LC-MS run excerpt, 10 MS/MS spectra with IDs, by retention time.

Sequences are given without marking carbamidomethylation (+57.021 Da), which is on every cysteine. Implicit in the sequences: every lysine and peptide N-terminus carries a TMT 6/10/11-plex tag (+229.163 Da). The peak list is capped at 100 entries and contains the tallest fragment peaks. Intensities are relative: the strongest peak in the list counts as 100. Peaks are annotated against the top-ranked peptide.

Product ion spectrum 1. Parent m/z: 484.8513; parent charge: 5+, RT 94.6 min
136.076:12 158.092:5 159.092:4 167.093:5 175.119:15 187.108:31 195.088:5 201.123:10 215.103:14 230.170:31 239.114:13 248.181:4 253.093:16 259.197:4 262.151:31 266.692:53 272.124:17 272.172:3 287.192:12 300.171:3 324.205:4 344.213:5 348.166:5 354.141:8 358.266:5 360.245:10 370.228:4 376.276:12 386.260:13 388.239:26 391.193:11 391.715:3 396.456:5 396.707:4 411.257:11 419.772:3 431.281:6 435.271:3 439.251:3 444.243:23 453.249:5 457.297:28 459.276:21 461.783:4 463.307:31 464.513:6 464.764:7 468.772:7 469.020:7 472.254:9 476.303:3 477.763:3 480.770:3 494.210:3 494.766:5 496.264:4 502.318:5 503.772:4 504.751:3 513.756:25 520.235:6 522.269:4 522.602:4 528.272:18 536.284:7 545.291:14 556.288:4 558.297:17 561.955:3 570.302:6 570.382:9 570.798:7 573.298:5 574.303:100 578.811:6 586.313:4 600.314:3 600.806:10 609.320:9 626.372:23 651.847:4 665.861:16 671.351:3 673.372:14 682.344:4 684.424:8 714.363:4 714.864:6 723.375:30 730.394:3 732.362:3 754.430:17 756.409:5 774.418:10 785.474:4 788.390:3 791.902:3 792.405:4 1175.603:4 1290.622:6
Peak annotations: 574.303 b4, 262.151 y2, 230.170 tag ion, 388.239 b2, 513.756 b8(2+), 459.276 b3, 175.119 y1, 673.372 b5, 287.192 b1, 391.193 y3, 360.245 a2, 774.418 b6, 354.141 int. THD, 431.281 a3, 570.302 b9(2+), 520.235 y4, 158.092 y1-NH3, 756.409 b6-H2O, 556.288 b4-H2O, 259.197 a1, 370.228 b2-H2O, 439.251 y5(2+), 504.751 b8-H2O(2+)
Interpretation: GTADVTHDLQEM[+15.9949]KEESR [0.90]
Precursor mass error: +6.0 ppm

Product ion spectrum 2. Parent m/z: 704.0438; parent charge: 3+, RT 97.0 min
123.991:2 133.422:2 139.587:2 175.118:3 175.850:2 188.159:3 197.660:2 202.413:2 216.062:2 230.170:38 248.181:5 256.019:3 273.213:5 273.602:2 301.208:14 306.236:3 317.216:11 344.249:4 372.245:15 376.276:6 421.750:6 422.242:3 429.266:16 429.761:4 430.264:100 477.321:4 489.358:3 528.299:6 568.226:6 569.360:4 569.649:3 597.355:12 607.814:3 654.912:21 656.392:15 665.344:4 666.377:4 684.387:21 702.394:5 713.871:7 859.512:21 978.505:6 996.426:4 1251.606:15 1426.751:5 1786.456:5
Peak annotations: 430.264 y5(2+), 230.170 tag ion, 684.387 b6, 859.512 y5, 429.266 b3, 1251.606 b11, 656.392 a6, 372.245 b2, 301.208 b1, 597.355 b5, 317.216 y3(2+), 713.871 y10(2+), 568.226 int. PPEED, 421.750 y5-NH3(2+), 376.276 y1, 273.213 a1, 666.377 b6-H2O, 344.249 a2, 665.344 y9(2+), 569.360 a5, 477.321 y2, 607.814 y8-H2O(2+)
Interpretation: AAGPASPPEEDPERTK [0.99]
Precursor mass error: -0.6 ppm

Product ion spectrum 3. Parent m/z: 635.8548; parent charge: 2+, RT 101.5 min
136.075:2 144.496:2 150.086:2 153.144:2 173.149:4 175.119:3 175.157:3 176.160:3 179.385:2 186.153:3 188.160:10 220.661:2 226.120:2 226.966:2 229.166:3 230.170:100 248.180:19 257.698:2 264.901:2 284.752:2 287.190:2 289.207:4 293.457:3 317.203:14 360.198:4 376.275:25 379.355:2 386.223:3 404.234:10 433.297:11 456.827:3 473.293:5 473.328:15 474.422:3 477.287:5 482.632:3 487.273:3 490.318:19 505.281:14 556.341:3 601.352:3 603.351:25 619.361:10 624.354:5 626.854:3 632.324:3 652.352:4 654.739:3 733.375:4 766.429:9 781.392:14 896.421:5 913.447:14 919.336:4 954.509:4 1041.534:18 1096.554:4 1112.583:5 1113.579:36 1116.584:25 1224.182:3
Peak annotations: 230.170 tag ion, 376.275 y1, 490.318 y2, 505.281 b3, 781.392 b5, 317.203 b1, 619.361 y3, 404.234 b2, 766.429 y4, 477.287 a3, 473.293 y2-NH3, 624.354 a4, 289.207 a1, 652.352 b4, 954.509 y6, 601.352 y3-H2O, 626.854 parent-H2O(2+), 386.223 b2-H2O, 487.273 b3-H2O
Interpretation: SSTFENK [0.99]
Precursor mass error: -1.6 ppm

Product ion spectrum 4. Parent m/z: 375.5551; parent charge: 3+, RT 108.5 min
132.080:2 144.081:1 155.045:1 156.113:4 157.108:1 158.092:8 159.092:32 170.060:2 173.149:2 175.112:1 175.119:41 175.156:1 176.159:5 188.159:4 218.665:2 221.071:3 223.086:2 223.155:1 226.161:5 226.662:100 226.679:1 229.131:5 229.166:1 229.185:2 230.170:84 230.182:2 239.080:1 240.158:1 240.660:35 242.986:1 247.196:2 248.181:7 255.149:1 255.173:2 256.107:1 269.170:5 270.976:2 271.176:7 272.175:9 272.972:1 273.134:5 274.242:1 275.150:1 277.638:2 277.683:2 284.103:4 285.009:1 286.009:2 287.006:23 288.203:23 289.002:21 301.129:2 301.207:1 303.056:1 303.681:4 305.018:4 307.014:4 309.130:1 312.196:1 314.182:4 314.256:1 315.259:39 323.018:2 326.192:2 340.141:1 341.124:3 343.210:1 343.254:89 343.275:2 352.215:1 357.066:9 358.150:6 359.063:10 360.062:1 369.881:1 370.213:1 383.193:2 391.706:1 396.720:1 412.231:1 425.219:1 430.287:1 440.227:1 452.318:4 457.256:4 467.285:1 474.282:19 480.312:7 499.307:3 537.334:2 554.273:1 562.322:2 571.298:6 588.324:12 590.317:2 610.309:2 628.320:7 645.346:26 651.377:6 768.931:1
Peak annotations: 343.254 b1, 230.170 tag ion, 175.119 y1, 315.259 a1, 240.660 b2(2+), 159.092 immonium W, 645.346 y5, 288.203 y2, 474.282 y3, 588.324 y4, 158.092 y1-NH3, 271.176 y2-NH3, 628.320 y5-NH3, 480.312 b2, 651.377 b4, 571.298 y4-NH3, 358.150 int. GNW, 273.134 int. NW-CO, 229.131 y3-NH3(2+), 269.170 b3(2+), 452.318 a2, 457.256 y3-NH3, 383.193 y6-NH3(2+), 326.192 b4(2+), 537.334 b3, 301.129 int. NW, 157.108 y1-H2O, 370.213 parent-NH3(3+) iso1, 391.706 y6(2+), 309.130 int. HGN, 369.881 parent-NH3(3+)
Interpretation: LHGNWIR [0.99]
Precursor mass error: -1.7 ppm

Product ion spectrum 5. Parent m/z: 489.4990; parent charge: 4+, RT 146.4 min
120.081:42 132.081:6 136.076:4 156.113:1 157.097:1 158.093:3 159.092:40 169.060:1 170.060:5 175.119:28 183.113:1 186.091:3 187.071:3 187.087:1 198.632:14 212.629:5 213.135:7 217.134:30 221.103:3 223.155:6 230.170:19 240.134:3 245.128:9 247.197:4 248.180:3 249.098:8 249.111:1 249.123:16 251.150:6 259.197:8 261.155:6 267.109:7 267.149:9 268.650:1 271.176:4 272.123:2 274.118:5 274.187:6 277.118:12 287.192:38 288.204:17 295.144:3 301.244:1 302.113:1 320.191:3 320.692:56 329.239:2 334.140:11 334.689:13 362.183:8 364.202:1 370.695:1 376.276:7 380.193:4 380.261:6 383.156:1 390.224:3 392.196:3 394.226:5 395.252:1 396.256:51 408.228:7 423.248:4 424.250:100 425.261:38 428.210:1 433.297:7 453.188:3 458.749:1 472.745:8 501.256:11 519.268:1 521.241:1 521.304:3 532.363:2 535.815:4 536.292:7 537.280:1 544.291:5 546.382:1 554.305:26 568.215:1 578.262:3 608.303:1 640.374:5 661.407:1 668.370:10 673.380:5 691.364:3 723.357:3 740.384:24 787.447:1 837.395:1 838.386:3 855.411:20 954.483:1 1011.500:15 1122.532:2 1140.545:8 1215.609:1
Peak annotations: 424.250 b2, 396.256 a2, 120.081 immonium F, 159.092 immonium W, 425.261 y3, 287.192 b1, 217.134 int. PF-CO, 175.119 y1, 554.305 y4, 740.384 y5, 855.411 y6, 230.170 tag ion, 288.204 y2, 249.123 int. FE-CO, 1011.500 y8, 334.689 b4(2+), 277.118 int. FE, 334.140 int. FEG, 501.256 b7(2+), 668.370 b4, 245.128 int. PF, 267.149 int. FF-CO, 249.098 int. EH-H2O, 1140.545 y9, 259.197 a1, 472.745 b6(2+), 362.183 y5-NH3(2+), 213.135 y3(2+), 536.292 y4-H2O, 267.109 int. EH, 408.228 b5(2+), 223.155 int. HI-CO, 251.150 int. HI, 261.155 b3(2+), 212.629 b2(2+), 274.118 int. DW-CO, 640.374 a4, 271.176 y2-NH3, 380.193 int. EHI, 295.144 int. FF, 392.196 int. PFF, 521.304 b3, 158.093 y1-NH3, 578.262 int. PFFEG, 187.071 int. EG, 838.386 y6-NH3, 453.188 int. WEH, 723.357 y5-NH3, 1122.532 y9-H2O, 272.123 int. GVD, 837.395 y6-H2O, 568.215 int. DWEH, 268.650 y4-H2O(2+), 537.280 y4-NH3, 169.060 int. EG-H2O, 608.303 b9(2+), 370.695 y5(2+), 521.241 int. PFFE, 157.097 int. GV, 428.210 y6(2+), 954.483 y7, 1215.609 b9, 302.113 int. DW
Interpretation: GHPFFEGVDWEHIR [0.99]
Precursor mass error: -1.0 ppm

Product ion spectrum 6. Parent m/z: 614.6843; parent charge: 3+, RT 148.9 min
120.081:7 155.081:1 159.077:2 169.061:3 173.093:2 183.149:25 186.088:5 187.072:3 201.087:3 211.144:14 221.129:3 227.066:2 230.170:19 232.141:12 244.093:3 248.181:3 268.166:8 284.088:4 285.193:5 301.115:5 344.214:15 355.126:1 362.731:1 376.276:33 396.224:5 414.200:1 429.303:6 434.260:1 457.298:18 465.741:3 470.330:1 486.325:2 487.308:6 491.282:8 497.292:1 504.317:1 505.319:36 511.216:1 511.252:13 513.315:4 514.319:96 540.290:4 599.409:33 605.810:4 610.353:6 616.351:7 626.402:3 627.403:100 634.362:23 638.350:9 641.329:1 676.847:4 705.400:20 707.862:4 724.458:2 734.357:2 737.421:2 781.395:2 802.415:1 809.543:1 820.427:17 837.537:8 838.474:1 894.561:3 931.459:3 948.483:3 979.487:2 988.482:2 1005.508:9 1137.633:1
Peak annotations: 627.403 b4, 514.319 b3, 505.319 y2, 599.409 a4, 376.276 y1, 183.149 int. IP-CO, 634.362 y3, 705.400 y4, 230.170 tag ion, 457.298 b2, 820.427 y5, 344.214 b1, 211.144 int. IP, 511.252 int. PLGQD, 1005.508 y7, 268.166 int. GIP, 837.537 b6, 616.351 y3-H2O, 429.303 a2, 487.308 y2-H2O, 301.115 int. GQD, 186.088 int. GQ, 396.224 int. PLGQ, 187.072 int. DA, 894.561 b7, 948.483 y6, 201.087 int. AE, 244.093 int. QD, 931.459 y6-NH3, 465.741 y6-H2O(2+), 159.077 int. DA-CO, 724.458 b5, 486.325 a3, 173.093 int. AE-CO, 988.482 y7-NH3, 414.200 int. LGQD, 802.415 y5-H2O, 809.543 a6, 497.292 b3-NH3
Interpretation: NLGIPLGQDAEEK [0.99]
Precursor mass error: +0.6 ppm

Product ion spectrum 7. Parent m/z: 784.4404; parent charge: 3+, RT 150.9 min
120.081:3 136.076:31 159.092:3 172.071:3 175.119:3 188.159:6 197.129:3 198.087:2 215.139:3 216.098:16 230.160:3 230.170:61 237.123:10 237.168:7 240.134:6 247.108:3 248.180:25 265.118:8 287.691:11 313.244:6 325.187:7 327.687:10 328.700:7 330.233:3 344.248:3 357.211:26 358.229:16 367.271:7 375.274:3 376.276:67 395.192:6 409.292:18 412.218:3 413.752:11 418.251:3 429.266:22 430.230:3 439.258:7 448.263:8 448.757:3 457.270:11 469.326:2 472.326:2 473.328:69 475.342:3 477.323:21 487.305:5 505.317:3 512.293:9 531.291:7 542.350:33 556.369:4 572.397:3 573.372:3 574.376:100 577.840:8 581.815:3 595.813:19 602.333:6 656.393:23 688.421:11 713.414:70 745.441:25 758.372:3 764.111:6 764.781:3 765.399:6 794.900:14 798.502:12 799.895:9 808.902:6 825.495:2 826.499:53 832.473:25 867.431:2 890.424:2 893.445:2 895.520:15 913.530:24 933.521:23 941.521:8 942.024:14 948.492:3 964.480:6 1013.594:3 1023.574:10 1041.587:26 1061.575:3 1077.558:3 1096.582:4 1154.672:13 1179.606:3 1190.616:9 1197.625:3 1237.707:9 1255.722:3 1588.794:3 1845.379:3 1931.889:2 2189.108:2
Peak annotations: 574.376 y3, 713.414 b5, 376.276 y1, 230.170 tag ion, 826.499 b6, 542.350 b3, 136.076 immonium Y, 1041.587 b8, 745.441 y5, 832.473 y6, 913.530 b7, 933.521 y7, 656.393 b4, 429.266 b2, 477.323 y2, 216.098 int. SQ, 358.229 b1, 895.520 b7-H2O, 1154.672 b9, 798.502 a6, 287.691 y3(2+), 688.421 y4, 237.123 int. TY-CO, 1023.574 b8-H2O, 1237.707 b10-H2O, 265.118 int. TY, 556.369 y3-H2O, 1096.582 y8, 1255.722 b10, 1197.625 y9, 172.071 int. NG, 247.108 int. TY-H2O, 1013.594 a8, 215.139 int. LT, 230.160 y2-H2O(2+), 430.230 int. SQLT, 197.129 int. LT-H2O, 330.233 a1, 198.087 int. SQ-H2O
Interpretation: QALNGLSQLTYTSGNPTK [0.99]
Precursor mass error: +4.1 ppm

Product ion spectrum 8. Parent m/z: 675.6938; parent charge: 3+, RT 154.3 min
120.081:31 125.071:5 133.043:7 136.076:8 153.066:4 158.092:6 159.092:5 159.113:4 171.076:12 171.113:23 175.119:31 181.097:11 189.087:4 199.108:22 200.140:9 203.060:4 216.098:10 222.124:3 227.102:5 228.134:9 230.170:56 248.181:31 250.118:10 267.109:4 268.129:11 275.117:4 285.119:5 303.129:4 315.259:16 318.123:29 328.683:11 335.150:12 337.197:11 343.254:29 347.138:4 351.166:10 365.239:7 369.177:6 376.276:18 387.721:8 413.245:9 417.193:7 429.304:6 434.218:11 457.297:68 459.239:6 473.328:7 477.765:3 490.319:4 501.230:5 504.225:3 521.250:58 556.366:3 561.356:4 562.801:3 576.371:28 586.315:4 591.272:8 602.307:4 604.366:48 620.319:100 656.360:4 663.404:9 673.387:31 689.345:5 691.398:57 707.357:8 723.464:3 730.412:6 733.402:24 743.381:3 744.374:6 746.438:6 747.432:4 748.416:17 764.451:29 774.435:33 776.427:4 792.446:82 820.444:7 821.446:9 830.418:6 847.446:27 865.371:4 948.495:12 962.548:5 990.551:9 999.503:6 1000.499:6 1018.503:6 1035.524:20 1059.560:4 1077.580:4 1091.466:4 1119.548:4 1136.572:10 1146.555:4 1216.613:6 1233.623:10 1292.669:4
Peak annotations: 620.319 y5, 792.446 b5, 457.297 b2, 521.250 y4, 691.398 b4, 230.170 tag ion, 604.366 b3, 774.435 b5-H2O, 175.119 y1, 120.081 immonium F, 673.387 b4-H2O, 343.254 b1, 764.451 a5, 318.123 y2-NH3, 576.371 a3, 847.446 y7, 733.402 y6, 171.113 int. TP-CO, 199.108 int. TP, 1035.524 y9, 315.259 a1, 948.495 y8, 171.076 int. ST-H2O, 335.150 y2, 181.097 int. TP-H2O, 434.218 y3, 1233.623 y11, 216.098 int. TN, 1136.572 y10, 663.404 a4, 200.140 int. NI-CO, 990.551 b7, 228.134 int. NI, 133.043 immonium C(cam), 417.193 y3-NH3, 429.304 a2, 1018.503 y9-NH3, 158.092 y1-NH3, 830.418 y7-NH3, 962.548 a7, 501.230 int. PTSTN, 285.119 int. STN-H2O, 1059.560 b8-H2O, 1119.548 y10-NH3, 1292.669 b10, 602.307 y5-H2O, 189.087 int. ST, 1077.580 b8, 347.138 int. SVC, 303.129 int. STN, 504.225 y4-NH3
Interpretation: LNFSTPTSTNIVSVCR [0.99]
Precursor mass error: +1.6 ppm

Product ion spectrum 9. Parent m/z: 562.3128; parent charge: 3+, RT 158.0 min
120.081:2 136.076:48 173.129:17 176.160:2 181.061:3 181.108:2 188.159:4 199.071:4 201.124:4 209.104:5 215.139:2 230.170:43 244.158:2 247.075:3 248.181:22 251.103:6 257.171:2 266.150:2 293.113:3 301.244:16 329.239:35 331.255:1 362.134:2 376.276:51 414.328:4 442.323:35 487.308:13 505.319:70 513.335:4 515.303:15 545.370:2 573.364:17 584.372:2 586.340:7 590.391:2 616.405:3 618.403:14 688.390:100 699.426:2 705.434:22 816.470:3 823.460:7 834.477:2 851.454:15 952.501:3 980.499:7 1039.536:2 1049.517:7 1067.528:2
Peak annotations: 688.390 b4, 505.319 y2, 376.276 y1, 136.076 immonium Y, 230.170 tag ion, 329.239 b1, 442.323 b2, 705.434 y4, 173.129 int. SL-CO, 573.364 b3, 301.244 a1, 851.454 b5, 618.403 y3, 487.308 y2-H2O, 980.499 b6, 823.460 a5, 1049.517 b7-H2O, 414.328 a2, 201.124 int. SL, 293.113 int. YE, 952.501 a6, 247.075 int. MD, 816.470 y5-H2O, 1067.528 b7, 834.477 y5, 244.158 y2-H2O(2+), 1039.536 a7, 545.370 a3
Interpretation: VIMDYESLEK [0.99]
Precursor mass error: +0.4 ppm

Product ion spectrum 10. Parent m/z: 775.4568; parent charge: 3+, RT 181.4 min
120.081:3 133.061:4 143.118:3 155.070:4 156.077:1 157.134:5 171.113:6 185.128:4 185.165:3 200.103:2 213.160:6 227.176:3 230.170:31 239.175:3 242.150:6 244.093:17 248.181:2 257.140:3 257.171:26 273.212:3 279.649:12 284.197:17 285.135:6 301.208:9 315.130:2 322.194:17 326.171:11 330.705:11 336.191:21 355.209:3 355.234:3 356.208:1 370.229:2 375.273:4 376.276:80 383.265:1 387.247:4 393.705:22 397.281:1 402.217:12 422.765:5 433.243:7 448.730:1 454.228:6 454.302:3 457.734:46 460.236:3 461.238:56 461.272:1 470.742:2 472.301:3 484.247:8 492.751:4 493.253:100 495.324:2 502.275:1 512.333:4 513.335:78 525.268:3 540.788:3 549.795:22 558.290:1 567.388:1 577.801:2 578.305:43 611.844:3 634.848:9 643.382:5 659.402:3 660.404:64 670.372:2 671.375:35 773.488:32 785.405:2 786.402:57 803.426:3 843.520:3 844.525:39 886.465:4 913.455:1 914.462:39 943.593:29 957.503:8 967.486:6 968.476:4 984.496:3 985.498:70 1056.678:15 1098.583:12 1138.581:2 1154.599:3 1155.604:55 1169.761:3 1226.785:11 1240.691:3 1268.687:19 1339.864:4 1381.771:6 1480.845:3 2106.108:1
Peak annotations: 376.276 y1, 513.335 y2, 985.498 b7, 660.404 y3, 786.402 b5, 461.238 b2, 1155.604 b9, 844.525 y5, 914.462 b6, 671.375 b4, 773.488 y4, 230.170 tag ion, 943.593 y6, 257.171 y2(2+), 1268.687 b10, 284.197 int. IGL, 244.093 int. DQ, 322.194 y3-NH3(2+), 1056.678 y7, 1098.583 b8, 326.171 int. PLD, 1226.785 y9, 330.705 y3(2+), 301.208 b1, 957.503 a7, 433.243 a2, 967.486 b7-H2O, 1381.771 b11, 213.160 int. LV, 454.228 int. PLDQ, 242.150 int. AIG, 285.135 int. FH, 171.113 int. IG, 422.765 y5(2+), 157.134 int. AI-CO, 643.382 y3-NH3, 968.476 b7-NH3, 185.128 int. AI, 387.247 y4(2+), 1339.864 y10, 886.465 a6, 120.081 immonium F, 185.165 int. LV-CO, 525.268 int. PLDQA, 355.234 int. AIGL, 1169.761 y8, 227.176 int. LL, 1240.691 a10, 273.212 a1, 472.301 y6(2+), 1480.845 b12, 143.118 int. IG-CO, 257.140 int. FH-CO, 200.103 int. QA, 495.324 y2-H2O, 315.130 int. DQA, 1138.581 b9-NH3, 558.290 b3, 383.265 int. GLLV, 397.281 int. IGLL
Interpretation: ACPLDQAIGLLVAIFHK [0.99]
Precursor mass error: -0.3 ppm

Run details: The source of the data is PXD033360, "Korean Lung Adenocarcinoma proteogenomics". Sample from Homo sapiens. Proteins were subjected to digestion with trypsin. Recorded with HCD fragmentation (instrument: Q Exactive).